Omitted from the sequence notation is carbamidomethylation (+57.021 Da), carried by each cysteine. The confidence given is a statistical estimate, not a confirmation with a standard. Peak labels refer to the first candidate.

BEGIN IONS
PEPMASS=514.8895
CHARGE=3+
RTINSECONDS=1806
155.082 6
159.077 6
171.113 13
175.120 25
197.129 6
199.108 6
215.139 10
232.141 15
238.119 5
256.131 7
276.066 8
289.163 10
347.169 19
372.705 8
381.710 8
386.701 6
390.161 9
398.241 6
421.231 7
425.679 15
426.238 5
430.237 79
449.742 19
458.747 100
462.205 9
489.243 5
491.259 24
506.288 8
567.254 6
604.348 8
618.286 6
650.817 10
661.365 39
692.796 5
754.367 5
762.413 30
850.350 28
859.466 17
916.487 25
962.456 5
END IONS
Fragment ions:
- 175.120: y1
- 489.243: y4
- 618.286: y5
- 962.456: y8
- 692.796: y11^2
- 159.077: b2
Proposed sequence: ASCDFTDKEANER
Probability correct: 0.90
Also possible: none in contention
PTMs: only the fixed ones | Formula: C61H95N19O26S | Monoisotopic mass: 1541.6416 Da | Explained intensity: 8% | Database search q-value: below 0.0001 | Protein: Tetraspanin (101735959, A0A8R2AGB1) | Location: 182-194 | Organism: Bombyx mori | Neutral mass: 1541.647 Da | Order not fixed by the main ion series: A1-S2, C3-F5, T6-K8, A10-E12

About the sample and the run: The sample was prepared from Bombyx mori. The protein sample was treated with trypsin for digestion. Run on Orbitrap Exploris 480, fragmented with HCD.